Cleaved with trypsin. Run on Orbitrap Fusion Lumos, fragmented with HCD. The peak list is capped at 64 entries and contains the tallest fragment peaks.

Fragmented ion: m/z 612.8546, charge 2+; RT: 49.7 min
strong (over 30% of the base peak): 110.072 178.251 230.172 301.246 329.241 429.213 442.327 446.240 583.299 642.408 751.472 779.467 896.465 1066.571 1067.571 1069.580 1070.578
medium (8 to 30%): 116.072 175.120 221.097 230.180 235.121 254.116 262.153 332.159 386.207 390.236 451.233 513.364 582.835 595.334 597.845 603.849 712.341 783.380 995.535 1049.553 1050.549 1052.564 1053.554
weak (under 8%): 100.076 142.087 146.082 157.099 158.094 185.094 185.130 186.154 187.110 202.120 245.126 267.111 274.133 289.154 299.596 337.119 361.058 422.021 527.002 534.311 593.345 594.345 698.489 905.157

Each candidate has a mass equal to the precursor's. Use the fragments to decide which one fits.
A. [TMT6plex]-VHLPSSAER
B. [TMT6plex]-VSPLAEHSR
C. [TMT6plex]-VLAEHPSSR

[TMT6plex]-VLAEHPSSR, candidate C.

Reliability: 99%
Fragment matches: 175.120 [y1 +R], 262.153 [y2 +S], 446.240 [y4 +PS], 583.299 [y5 +H], 712.341 [y6 +E], 783.380 [y7 +A], 896.465 [y8 +L], 329.241 [b1 +[TMT6plex]-V], 442.327 [b2 +L], 513.364 [b3 +A], 642.408 [b4 +E], 779.467 [b5 +H], 390.236 [b5++], 158.094 [y1-NH3], 245.126 [y2-NH3], 332.159 [y3-NH3], 429.213 [y4-NH3], 301.246 [a1], 751.472 [a5], 603.849 [p-H2O++], 157.099 [int PS-CO], 185.094 [int PS], 185.130 [int LA], 235.121 [int HP], 267.111 [int EH], 451.233 [int LAEH], 110.072 [imm. H], 230.172 [whole tag]